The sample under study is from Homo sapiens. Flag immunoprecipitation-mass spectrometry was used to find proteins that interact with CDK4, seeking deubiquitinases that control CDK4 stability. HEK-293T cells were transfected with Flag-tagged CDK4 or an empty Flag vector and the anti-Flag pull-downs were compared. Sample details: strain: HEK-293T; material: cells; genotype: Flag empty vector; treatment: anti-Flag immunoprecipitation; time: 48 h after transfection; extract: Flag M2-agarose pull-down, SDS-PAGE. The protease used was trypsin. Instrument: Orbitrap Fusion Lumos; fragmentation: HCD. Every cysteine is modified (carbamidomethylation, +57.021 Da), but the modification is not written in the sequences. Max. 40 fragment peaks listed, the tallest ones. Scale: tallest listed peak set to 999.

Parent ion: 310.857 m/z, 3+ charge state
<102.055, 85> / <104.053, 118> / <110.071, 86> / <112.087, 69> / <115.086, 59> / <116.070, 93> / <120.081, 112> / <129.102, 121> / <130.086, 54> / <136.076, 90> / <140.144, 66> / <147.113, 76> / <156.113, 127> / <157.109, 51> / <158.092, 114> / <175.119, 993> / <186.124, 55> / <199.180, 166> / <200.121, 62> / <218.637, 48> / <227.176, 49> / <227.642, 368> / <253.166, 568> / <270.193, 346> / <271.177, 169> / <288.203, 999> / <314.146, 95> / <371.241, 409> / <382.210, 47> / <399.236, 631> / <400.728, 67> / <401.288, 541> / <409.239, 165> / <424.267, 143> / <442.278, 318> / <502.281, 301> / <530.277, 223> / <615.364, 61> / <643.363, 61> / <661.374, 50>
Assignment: LREMLIR
Certainty: 99%
Molecular formula: C40H75N13O10S; Theoretical neutral mass: 929.5481 Da; Matched intensity: 77%; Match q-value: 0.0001; Neutral mass: 929.549 Da; Residues the ladder does not order: none
Matched peaks: 102.055 [immonium E]; 104.053 [immonium M]; 112.087 [immonium R-NH3]; 157.109 [y1-H2O]; 158.092 [y1-NH3]; 175.119 [y1]; 199.180 [LI-CO internal]; 200.121 [b3²⁺]; 227.176 [LI internal]; 253.166 [b2-NH3]; 270.193 [b2]; 271.177 [y2-NH3]; 288.203 [y2]; 371.241 [a3]; 382.210 [b3-NH3]; 399.236 [b3]; 400.728 [y6-NH3²⁺]; 401.288 [y3]; 409.239 [y6²⁺]; 502.281 [a4]; 530.277 [b4]; 615.364 [a5]; 643.363 [b5]; 661.374 [y5]